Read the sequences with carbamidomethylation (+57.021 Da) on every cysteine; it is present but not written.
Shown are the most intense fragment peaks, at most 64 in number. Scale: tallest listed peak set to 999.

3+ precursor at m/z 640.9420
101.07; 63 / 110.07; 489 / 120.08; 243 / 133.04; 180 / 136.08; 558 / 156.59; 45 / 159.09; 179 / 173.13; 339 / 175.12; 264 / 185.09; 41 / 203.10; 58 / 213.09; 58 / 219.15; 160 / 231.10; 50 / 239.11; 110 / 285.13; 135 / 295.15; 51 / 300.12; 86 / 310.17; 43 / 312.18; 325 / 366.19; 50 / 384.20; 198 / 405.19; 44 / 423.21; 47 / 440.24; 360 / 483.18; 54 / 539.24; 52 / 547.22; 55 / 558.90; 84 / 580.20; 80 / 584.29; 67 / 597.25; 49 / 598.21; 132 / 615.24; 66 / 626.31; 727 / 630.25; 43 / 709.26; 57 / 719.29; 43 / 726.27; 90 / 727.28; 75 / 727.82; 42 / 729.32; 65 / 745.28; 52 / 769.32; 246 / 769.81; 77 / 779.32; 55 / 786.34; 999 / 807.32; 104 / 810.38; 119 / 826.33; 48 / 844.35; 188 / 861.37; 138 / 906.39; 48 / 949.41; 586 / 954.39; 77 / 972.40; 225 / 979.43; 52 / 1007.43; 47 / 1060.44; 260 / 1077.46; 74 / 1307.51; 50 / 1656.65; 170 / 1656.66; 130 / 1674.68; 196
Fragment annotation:
ion	m/z
y1 +R	175.12
y2 +H	312.18
y2²⁺	156.59
y3 +Q	440.24
y4 +W	626.31
y5 +C	786.34
y6 +Y	949.41
y7 +Q	1077.46
y7²⁺	539.24
y11²⁺	769.32
y12 +H	1674.68
y12³⁺	558.90
b3 +VFH	384.20
b6 +TED	729.32
b7 +D	844.35
b8 +Q	972.40
y2-NH3	295.15
y3-NH3	423.21
y7-NH3	1060.44
y12-H2O	1656.66
b3-H2O	366.19
b7-H2O	826.33
b8-H2O	954.39
a2	219.15
int. TE-CO	203.10
int. TE-H2O	213.09
int. TE	231.10
int. HT	239.11
int. HTED	483.18
immonium Q	101.07
immonium H	110.07
immonium F	120.08
immonium C(cam)	133.04
immonium Y	136.08
immonium W	159.09
What it could be:
- VFHTEDDQYCWQHR: confident, 99%
Modifications: only the fixed ones
Formula: C84H113N25O26S
Calculated mass: 1919.8009 Da
Cleavages seen: 10 of 13
Residues the ladder does not order: V1-F2, T4-D6

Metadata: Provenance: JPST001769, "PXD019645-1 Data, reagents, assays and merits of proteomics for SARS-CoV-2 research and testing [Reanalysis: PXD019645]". The protein sample was treated with trypsin for digestion. These spectra were measured on Orbitrap Fusion Lumos.